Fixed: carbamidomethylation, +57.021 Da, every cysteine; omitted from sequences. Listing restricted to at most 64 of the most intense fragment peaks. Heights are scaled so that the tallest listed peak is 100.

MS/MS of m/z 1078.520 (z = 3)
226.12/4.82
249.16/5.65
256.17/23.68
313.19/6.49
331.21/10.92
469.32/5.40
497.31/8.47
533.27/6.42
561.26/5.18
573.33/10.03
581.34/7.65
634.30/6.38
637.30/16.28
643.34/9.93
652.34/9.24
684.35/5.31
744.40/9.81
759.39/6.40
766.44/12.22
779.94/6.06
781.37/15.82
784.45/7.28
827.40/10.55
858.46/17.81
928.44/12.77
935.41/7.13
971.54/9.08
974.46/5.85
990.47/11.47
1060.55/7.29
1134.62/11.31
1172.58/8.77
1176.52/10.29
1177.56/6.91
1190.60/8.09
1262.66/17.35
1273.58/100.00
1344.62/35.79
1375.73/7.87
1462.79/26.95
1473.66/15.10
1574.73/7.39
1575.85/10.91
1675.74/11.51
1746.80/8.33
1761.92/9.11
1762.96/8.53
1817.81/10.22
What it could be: {"ALALGASTVMMGSLLAATTEAPGEYFFSDGVR": "probable"}
Explained intensity: 56%; Backbone bonds with an ion: 16 of 31; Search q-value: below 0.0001
Explained peaks: 226.12: internal-APG | 256.17: b_3+ | 313.19: internal-ALGA | 331.21: y_3+ | 497.31: b_6+ | 533.27: y_5+ | 637.30: y_11++ | 766.44: b_9-H2O+ | 784.45: b_9+ | 827.40: y_7+ | 990.47: y_8+ | 1172.58: b_13-H2O+ | 1176.52: y_10+ | 1190.60: b_13+ | 1273.58: y_11+ | 1344.62: y_12+ | 1473.66: y_13+ | 1574.73: y_14+ | 1675.74: y_15+ | 1746.80: y_16+ | 1817.81: y_17+

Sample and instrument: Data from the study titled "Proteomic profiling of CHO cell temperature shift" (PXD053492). The origin of the sample is Cricetulus griseus. Conditions of this sample: strain: CHO-K1 (monoclonal antibody producing); material: cells; medium: SFM-II; treatment: 37 °C (no shift). The proteins underwent trypsin digestion. MS/MS on Orbitrap Eclipse, fragmentation by HCD.